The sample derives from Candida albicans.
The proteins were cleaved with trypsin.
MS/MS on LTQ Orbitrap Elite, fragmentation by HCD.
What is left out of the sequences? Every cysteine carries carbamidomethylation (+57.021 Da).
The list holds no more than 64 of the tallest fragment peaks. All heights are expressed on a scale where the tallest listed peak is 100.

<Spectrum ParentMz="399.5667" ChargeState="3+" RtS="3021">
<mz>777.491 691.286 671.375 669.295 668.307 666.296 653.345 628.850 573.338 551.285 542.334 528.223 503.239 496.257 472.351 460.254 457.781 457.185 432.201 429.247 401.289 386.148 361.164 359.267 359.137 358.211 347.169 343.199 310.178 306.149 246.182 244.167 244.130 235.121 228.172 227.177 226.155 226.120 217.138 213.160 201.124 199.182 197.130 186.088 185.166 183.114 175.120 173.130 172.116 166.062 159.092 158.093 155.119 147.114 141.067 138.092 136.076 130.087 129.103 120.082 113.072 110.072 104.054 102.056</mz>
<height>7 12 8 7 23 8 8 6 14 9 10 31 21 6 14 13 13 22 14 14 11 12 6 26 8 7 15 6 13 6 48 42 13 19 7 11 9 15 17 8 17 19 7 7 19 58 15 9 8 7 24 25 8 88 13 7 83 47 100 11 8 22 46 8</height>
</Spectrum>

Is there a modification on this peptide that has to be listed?
No modifications to list.

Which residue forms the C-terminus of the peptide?
Lysine, written K.

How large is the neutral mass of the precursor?
The value is 1195.678 Da, the product of (m/z − 1.00728) and 3.

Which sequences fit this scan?
1. NAPHAAYLIVK: 0.99

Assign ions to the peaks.
147.114 (y1+ +K); 246.182 (y2+ +V); 359.267 (y3+ +I); 472.351 (y4+ +L); 777.491 (y7+ +AAY); 457.781 (y8++ +H); 186.088 (b2+ +NA); 129.103 (y1-H2O+); 130.087 (y1-NH3+); 228.172 (y2-H2O+); 158.093 (a2+); 653.345 (internal PHAAYL); 110.072 (Imm-H); 136.076 (Imm-Y)
Further peaks fit a co-eluting peptide: EVIDKVDKEIANPK [z=4] - 244.167 (y2+); 358.211 (y3+); 429.247 (y4+); 542.334 (y5+); 671.375 (y6+)